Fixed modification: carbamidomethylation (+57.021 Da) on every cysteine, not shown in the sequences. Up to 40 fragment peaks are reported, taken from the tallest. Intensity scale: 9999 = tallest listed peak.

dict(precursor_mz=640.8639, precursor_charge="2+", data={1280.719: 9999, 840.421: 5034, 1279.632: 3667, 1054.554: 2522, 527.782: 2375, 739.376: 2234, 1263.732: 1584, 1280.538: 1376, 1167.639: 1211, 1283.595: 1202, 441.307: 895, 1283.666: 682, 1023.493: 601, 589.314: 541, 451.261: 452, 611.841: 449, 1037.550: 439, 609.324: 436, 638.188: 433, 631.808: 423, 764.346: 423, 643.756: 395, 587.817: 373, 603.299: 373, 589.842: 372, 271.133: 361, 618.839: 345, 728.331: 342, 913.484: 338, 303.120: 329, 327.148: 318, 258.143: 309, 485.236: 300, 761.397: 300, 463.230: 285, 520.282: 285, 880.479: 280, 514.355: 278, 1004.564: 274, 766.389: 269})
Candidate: LLK(hib)TSNSYLR, probable, 90%
Modifications: hydroxyisobutyrylation on K3
Molecular formula: C57H97N15O18
Calculated mass: 1279.7136 Da
Bonds covered: 5 of 9
Source protein: AP-1 complex subunit gamma-1 (Ap1g1, P22892)
Protein's organism: Mus musculus
Residues the ladder does not order: S5-S7, Y8-R10
Assignments:
mz,ion
451.261,y3
739.376,y6
840.421,y7
1054.554,y8
527.782,y8^2+
1167.639,y9
441.307,b3
520.282,y4-H2O
1280.719,precursor

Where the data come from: The sample material stems from Mus musculus. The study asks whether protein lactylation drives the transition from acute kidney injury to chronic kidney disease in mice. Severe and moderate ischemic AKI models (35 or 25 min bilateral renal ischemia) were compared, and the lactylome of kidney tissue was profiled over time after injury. Experimental condition: material: kidney. Digestion was done with trypsin. Data were collected on timsTOF Pro. Peaks come from MaxQuant's processed lists, in which most multiply charged fragments are given as 1+.